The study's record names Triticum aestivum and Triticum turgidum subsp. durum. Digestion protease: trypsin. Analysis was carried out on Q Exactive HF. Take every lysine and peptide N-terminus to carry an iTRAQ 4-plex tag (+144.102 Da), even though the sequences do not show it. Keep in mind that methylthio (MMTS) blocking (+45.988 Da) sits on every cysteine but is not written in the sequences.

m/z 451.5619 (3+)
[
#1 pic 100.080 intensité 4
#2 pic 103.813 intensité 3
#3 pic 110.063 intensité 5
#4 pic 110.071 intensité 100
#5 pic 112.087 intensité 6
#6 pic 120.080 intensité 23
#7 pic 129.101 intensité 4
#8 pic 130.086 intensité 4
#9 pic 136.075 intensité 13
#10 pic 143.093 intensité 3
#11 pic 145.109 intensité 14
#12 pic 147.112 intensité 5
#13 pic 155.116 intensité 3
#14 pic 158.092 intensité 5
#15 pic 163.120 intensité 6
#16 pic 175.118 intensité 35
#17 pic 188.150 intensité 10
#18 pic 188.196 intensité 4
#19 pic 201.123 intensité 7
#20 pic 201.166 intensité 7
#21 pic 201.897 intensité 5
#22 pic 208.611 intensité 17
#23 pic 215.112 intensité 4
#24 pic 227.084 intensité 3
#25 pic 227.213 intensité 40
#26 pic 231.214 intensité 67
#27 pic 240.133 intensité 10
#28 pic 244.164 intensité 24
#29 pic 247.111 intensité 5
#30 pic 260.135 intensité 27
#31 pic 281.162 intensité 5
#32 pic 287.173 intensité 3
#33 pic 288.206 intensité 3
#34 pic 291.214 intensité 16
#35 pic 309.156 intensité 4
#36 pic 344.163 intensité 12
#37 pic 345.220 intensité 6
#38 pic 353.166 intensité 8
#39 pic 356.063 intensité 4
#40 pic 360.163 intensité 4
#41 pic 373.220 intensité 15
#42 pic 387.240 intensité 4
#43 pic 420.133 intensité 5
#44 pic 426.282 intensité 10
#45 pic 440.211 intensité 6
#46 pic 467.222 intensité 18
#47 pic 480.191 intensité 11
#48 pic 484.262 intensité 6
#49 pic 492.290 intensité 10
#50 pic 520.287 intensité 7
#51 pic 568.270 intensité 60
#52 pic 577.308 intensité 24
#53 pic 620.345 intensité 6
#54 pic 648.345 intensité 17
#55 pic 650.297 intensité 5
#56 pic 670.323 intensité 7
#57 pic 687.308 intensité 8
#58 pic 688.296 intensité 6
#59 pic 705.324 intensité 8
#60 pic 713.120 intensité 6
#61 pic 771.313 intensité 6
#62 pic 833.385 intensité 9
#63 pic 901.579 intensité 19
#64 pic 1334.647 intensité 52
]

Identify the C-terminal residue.
Arginine, symbol R.

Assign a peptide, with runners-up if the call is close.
{"DLFGAHTYER": "near certain"}

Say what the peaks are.
immonium H at 110.071, immonium R-NH3 at 112.087, immonium F at 120.080, immonium Y at 136.075, tag ion at 145.109, y1-NH3 at 158.092, y1 at 175.118, b1 at 260.135, y5-H2O^2 at 344.163, a2 at 345.220, y5^2 at 353.166, b2 at 373.220, y3 at 467.222, a3 at 492.290, b3 at 520.287, y4 at 568.270, b4 at 577.308, a5 at 620.345, b5 at 648.345, y5-NH3 at 688.296, y5 at 705.324, y7 at 833.385

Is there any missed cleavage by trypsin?
No missed cleavages.

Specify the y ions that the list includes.
y1, y3, y4, y5 and y7.

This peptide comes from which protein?
6-phosphogluconate dehydrogenase, decarboxylating (TRITD_1Av1G203880, A0A9R0QHR8, Triticum turgidum), residues 473 to 482; the same sequence is also encoded elsewhere (other genes: 3).

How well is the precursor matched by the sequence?
m/z (calc) = 451.5620; error = -0.3 ppm.